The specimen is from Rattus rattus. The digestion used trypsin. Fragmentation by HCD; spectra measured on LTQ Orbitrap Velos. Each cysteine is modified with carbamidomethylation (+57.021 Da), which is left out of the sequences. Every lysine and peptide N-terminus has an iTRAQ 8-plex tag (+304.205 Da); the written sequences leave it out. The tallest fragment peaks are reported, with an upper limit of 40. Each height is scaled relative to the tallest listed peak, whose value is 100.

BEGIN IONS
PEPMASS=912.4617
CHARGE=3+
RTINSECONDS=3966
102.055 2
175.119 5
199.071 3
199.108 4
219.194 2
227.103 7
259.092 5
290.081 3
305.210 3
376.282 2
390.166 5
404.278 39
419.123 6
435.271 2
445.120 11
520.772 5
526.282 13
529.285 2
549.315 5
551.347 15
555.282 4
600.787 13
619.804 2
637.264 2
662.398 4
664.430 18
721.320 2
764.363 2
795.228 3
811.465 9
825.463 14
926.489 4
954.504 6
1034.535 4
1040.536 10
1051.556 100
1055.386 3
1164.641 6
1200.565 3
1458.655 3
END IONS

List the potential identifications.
{"VFIM(ox)DNCEELIPEYLNFIR": "almost certain"}

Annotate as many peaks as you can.
175.119 = y1 | 435.271 = y3 | 549.315 = y4 | 662.398 = y5 | 825.463 = y6 | 954.504 = y7 | 1051.556 = y8 | 526.282 = y8(2+) | 1164.641 = y9 | 404.278 = b1 | 551.347 = b2 | 664.430 = b3 | 811.465 = b4 | 926.489 = b5 | 1040.536 = b6 | 1200.565 = b7 | 1458.655 = b9 | 1034.535 = y8-NH3 | 376.282 = a1 | 199.108 = int PE-CO | 227.103 = int PE | 259.092 = int EE | 290.081 = int CE | 390.166 = int PEY | 419.123 = int CEE | 764.363 = int PEYLNF | 102.055 = immonium E | 305.210 = whole tag